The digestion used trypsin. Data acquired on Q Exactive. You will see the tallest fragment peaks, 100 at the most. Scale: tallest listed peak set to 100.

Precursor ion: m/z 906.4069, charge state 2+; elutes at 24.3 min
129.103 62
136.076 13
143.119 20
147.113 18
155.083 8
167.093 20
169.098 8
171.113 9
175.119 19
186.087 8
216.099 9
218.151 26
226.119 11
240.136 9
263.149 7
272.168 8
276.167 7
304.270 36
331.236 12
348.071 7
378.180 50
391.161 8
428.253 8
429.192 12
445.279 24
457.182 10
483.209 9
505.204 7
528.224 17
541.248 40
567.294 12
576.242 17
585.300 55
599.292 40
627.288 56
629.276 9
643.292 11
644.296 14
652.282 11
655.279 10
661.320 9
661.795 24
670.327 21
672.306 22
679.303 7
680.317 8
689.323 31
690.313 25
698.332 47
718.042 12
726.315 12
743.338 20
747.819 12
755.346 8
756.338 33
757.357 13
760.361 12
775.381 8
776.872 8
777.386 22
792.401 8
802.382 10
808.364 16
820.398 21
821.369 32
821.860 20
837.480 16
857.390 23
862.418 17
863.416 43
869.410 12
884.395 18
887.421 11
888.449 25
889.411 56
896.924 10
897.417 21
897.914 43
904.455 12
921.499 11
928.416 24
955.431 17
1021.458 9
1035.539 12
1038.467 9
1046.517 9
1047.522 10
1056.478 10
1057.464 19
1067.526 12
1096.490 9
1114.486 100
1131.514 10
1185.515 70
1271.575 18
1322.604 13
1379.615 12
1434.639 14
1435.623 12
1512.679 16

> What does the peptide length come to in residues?
Length: 17 residues.

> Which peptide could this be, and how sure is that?
AVFDGHAGEATSQYC[Carbamidomethyl]AK
ID confidence: very strong, 99%

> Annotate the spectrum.
  129.10 y1-H2O
  136.08 Y immonium
  143.12 a2
  147.11 y1
  171.11 b2
  218.15 y2
  378.18 y3
  457.18 internal FDGH
  541.25 y4
  599.29 a6
  627.29 b6
  652.28 y5-NH3
  661.80 y12^2
  680.32 b7-H2O
  690.31 y13^2
  698.33 b7
  747.82 y14^2
  755.35 b8
  756.34 y6
  857.39 y7
  884.40 b9
  928.42 y8
  955.43 b10
  1038.47 b11-H2O
  1056.48 b11
  1057.46 y9
  1096.49 y10-H2O
  1114.49 y10
  1185.52 y11
  1271.58 b13
  1322.60 y12
  1379.62 y13
  1434.64 b14

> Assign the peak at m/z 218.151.
Ion y2 is the peak at m/z 218.151: the last 2 residues (AK), charge 1+.

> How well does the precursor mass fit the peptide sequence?
Error +2.6 ppm vs. calculated m/z 906.4045.

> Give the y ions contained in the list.
y1, y2, y3, y4, y6, y7, y8, y9, y10, y11, y12, y13 and y14.

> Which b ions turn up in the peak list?
b2, b6, b7, b8, b9, b10, b11, b13 and b14.